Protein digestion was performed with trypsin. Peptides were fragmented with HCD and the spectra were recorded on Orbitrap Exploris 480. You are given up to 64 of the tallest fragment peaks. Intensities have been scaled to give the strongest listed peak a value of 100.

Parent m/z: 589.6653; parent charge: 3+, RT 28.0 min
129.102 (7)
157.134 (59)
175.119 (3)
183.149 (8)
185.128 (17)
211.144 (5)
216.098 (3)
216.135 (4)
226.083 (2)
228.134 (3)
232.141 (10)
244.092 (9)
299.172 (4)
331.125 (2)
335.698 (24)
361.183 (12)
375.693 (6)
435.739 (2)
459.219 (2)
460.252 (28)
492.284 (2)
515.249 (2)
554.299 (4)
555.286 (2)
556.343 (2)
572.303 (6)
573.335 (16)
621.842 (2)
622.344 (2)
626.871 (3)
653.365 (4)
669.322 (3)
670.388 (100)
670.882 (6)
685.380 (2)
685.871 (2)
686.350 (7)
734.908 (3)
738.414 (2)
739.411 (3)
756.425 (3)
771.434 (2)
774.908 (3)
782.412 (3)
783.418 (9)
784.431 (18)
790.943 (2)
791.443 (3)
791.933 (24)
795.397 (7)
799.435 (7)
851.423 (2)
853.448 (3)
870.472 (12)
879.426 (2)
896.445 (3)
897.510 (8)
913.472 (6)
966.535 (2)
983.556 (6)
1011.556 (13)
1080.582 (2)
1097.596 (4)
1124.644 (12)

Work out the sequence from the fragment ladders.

With a charge of 3+, the precursor at m/z 589.6653 amounts to 1765.974 Da as a neutral molecule.

From a start of water plus a proton (19.018), the y ions read from the C-terminal end:
y1 175.119: +156.101 = R
y2 232.141: +57.022 = G
y3 361.183: +129.042 = E
y4 460.252: +99.069 = V
y5 573.335: +113.083 = L/I
y6 670.388: +97.053 = P
y7 784.431: +114.043 = N
y8 897.510: +113.079 = L/I
y9 1011.556: +114.046 = N
y10 1124.644: +113.088 = L/I
Beyond the last y ion, up to the whole peptide (MH+): 642.34 = a gap (residues unknown)

b ladder (N-terminus first), start = proton (1.007):
b2 185.128: +184.121 = possibly A + L/I (order not shown)
b3 299.172: +114.044 = N
b5 515.249: +216.077 = possibly C + L/I, or D + T, or E + S (order not shown)
b7 756.425: +241.176 = possibly K + L/I (order not shown)
b8 870.472: +114.047 = N
b9 983.556: +113.084 = L/I
b10 1097.596: +114.040 = N

Between the cleavages of b 515.249 and y 1124.644, by the precursor mass: 128.10 = K

Combined: {184.121}N{216.077}KLNLNPLVEGR. These steps give only the mass of each gap. Any L could be I.

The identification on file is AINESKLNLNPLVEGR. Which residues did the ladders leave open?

184.121 Da is AI, whose residues add up to 184.121.
216.077 Da is ES, whose residues add up to 216.075.
The whole peptide comes to 1765.969 Da, against 1765.974 measured.

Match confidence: confident
Interpreted peaks: a2 at 157.13 | y1 at 175.12 | int PL-CO at 183.15 | b2 at 185.13 | int PL at 211.14 | int NE-CO at 216.10 | int SK at 216.14 | int NE-H2O at 226.08 | int IN at 228.13 | y2 at 232.14 | int NE at 244.09 | b3 at 299.17 | int NES at 331.13 | y6^2+ at 335.70 | y3 at 361.18 | b8^2+ at 435.74 | int NESK at 459.22 | y4 at 460.25 | b9^2+ at 492.28 | b5 at 515.25 | y5 at 573.34 | y11^2+ at 626.87 | y6-NH3 at 653.37 | y6 at 670.39 | y13^2+ at 734.91 | b7-H2O at 738.41 | b7 at 756.43 | y14-NH3^2+ at 783.42 | y7 at 784.43 | y14^2+ at 791.93 | b8-NH3 at 853.45 | b8 at 870.47 | y8 at 897.51 | b9-NH3 at 966.54 | b9 at 983.56 | y9 at 1011.56 | b10 at 1097.60 | y10 at 1124.64